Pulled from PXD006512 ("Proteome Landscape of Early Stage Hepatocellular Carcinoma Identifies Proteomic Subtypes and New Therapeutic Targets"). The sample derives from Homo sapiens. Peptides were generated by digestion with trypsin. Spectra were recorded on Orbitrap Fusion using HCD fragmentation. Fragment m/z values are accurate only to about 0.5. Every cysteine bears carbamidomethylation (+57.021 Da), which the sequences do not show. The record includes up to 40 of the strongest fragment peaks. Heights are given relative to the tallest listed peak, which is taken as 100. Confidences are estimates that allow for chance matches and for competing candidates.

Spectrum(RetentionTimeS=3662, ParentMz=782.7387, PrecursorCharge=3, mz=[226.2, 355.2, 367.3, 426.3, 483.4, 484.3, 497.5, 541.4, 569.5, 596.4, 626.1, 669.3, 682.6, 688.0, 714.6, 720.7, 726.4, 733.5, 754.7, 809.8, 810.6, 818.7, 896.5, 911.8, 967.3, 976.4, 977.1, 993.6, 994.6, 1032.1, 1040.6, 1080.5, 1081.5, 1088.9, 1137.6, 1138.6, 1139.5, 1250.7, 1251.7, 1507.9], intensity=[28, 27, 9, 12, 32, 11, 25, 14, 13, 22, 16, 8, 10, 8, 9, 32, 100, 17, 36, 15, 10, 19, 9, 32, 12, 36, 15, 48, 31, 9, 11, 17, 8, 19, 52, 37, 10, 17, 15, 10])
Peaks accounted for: 367.3 y7^2, 426.3 y4, 483.4 y5, 484.3 y5 iso1, 497.5 y9^2 or y15-H2O^3, 569.5 y11^2, 596.4 y6, 626.1 y12^2, 682.6 y13^2, 733.5 y7, 754.7 y15^2, 818.7 y16^2, 896.5 y8 or b8, 911.8 y17^2, 976.4 y18^2, 993.6 y9, 994.6 y9 iso1, 1080.5 y10, 1081.5 y10 iso1, 1088.9 y20^2, 1137.6 y11, 1138.6 y11 iso1, 1250.7 y12, 1251.7 y12 iso1, 1507.9 y15
Leading candidate: VAPQEWQGSLLGSPYHLGPGPR, near certain, 99%
Mods: none
Elemental formula: C107H160N30O30
Calculated monoisotopic mass: 2345.1917 Da
Mass error: +1.1 ppm
Share of listed intensity explained: 64%
Cleavages seen: 14 of 21
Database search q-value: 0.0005
Protein match: Transferrin receptor protein 2 (TFR2, Q9UP52)
Precursor neutral mass: 2345.194 Da
Residues the ladder does not order: V1-A2, P3-Q4, G8-S9, P14-Y15, P19-R22